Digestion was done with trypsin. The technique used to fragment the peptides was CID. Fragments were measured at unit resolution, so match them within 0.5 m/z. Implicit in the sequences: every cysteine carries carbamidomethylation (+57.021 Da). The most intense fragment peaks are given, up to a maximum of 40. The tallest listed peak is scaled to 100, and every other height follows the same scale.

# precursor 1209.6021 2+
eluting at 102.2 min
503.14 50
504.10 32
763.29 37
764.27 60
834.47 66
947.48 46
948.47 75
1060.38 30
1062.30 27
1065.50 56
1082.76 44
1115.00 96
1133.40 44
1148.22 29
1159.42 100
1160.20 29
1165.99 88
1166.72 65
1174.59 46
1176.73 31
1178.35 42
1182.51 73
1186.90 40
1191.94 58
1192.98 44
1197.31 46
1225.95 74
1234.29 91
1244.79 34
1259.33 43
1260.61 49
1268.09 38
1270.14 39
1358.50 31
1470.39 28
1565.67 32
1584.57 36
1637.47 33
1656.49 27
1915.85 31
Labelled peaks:
mz,ion
503.14,y4
763.29,y6 +FL
834.47,y7 +A
947.48,y8 +L
1060.38,y9 +I
1358.50,y12 +VQA
948.47,y17++
1470.39,b14
1565.67,b15-H2O
Assignment: TM[+15.9949]ADSSYASEVQAILAFLSLQR picked at isotope +1 [low]; or TM[+15.9949]ADSSYASEVQ[+0.9840]AILAFLSLQR [very low]